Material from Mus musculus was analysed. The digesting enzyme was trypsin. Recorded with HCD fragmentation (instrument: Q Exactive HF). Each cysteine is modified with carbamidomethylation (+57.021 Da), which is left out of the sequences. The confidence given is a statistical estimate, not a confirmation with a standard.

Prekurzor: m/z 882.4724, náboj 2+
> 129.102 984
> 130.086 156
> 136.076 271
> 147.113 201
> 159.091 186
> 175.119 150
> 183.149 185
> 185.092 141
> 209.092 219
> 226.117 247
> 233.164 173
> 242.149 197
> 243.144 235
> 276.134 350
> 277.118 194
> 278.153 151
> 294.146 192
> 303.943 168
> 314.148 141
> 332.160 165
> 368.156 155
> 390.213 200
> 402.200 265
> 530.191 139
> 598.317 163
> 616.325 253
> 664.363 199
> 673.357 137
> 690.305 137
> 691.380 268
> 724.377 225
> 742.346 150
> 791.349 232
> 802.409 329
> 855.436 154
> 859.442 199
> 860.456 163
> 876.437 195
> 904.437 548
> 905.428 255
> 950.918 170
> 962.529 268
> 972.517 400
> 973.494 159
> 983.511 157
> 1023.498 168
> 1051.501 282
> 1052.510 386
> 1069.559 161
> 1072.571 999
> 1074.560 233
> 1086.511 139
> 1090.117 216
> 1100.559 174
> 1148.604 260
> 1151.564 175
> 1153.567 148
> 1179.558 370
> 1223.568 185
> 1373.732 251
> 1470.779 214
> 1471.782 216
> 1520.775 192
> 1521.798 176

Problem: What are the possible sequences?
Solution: KSADTLWGIQKELQF, 0.99

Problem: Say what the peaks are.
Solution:
m/z 159.091: imm W
m/z 276.134: y2-H2O+
m/z 277.118: y2-NH3+
m/z 294.146: y2+
m/z 402.200: b4+
m/z 598.317: b6-H2O+
m/z 616.325: b6+
m/z 664.363: y5+
m/z 673.357: y11-NH3++
m/z 802.409: b7+
m/z 859.442: b8+
m/z 962.529: y8+
m/z 972.517: b9+
m/z 1072.571: a10+
m/z 1100.559: b10+
m/z 1148.604: y9+
m/z 1470.779: b13+
m/z 1471.782: b13+ isotope

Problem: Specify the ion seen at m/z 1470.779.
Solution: mz=1470.779; ion=b13+; description=the first 13 residues (KSADTLWGIQKEL), charge 1+

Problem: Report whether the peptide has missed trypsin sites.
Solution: Yes, 2; the enzyme did not cut after K1 and K11.

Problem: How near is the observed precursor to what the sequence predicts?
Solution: The expected m/z is 882.4700, making the error +2.8 ppm.